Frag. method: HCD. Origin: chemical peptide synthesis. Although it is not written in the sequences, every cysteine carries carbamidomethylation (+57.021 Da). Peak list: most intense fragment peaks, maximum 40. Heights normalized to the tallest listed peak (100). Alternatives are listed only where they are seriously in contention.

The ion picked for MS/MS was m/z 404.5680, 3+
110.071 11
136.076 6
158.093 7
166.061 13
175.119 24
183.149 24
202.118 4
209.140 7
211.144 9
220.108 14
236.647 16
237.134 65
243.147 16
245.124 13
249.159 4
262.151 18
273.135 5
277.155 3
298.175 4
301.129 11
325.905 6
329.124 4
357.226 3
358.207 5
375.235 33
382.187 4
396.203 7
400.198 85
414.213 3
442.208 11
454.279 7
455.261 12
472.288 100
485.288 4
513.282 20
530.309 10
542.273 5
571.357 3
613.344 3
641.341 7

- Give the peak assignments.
  175.119,y1
262.151,y2
375.235,y3
472.288,y4
236.647,y4++
571.357,y5
237.134,b2
400.198,b3
513.282,b4
641.341,b5
158.093,y1-NH3
245.124,y2-NH3
357.226,y3-H2O
358.207,y3-NH3
454.279,y4-H2O
455.261,y4-NH3
382.187,b3-H2O
209.140,a2
485.288,a4
613.344,a5
183.149,int(PL-CO)
211.144,int(PL)
249.159,int(YL-CO)
273.135,int(HY-CO)
277.155,int(YL)
298.175,int(PLS)
301.129,int(HY)
414.213,int(HYL)
542.273,int(HYLQ)
110.071,imm(H)
136.076,imm(Y)

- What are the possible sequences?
  VHYLQVPLSR
P(correct): 0.99

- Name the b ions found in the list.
  b2, b3, b4 and b5.